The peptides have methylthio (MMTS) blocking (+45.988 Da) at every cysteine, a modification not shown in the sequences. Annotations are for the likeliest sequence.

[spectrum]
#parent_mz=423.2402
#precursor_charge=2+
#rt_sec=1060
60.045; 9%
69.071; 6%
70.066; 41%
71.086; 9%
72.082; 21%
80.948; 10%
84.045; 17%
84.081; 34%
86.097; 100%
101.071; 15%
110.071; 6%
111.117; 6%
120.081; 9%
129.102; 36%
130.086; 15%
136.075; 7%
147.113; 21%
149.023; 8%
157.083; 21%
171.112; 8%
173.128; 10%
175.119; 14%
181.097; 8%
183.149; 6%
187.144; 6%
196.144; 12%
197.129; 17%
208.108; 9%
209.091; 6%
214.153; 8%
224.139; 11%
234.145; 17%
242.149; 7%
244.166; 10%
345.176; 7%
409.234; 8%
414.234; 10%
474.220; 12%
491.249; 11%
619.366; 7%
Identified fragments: imm S 60.045, imm E-18 84.045, imm K-17 84.081, imm L/I 86.097, a(1) 101.071, y(1)-18 129.102, y(1)-17 130.086, y(1) 147.113, a(2) 214.153, b(2)-18 224.139, y(2) 234.145, b(2) 242.149, y(3)-18 345.176, precursor-18^2 414.234, y(4)-17 474.220, y(4) 491.249
Rank 1: QLIQESK
Probability: 98%
Other candidates: none
Mods: none; Chemical formula: C36H64N10O13; Calculated monoisotopic mass: 844.4654 Da; Share of listed intensity explained: 55%; From protein: Protein Red (IK, Q13123); Protein positions: 145-151; Species: Homo sapiens

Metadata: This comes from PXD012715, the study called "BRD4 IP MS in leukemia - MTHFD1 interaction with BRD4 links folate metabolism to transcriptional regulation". The sample was sourced from Homo sapiens. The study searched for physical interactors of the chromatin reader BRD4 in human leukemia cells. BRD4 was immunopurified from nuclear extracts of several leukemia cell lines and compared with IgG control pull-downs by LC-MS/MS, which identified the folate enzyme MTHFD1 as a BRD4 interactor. The sample: material: nuclear extract of leukemia cells; extract: BRD4 immunopurification, on-bead digest. Proteolytic enzyme: trypsin. These are HCD spectra acquired on Q Exactive.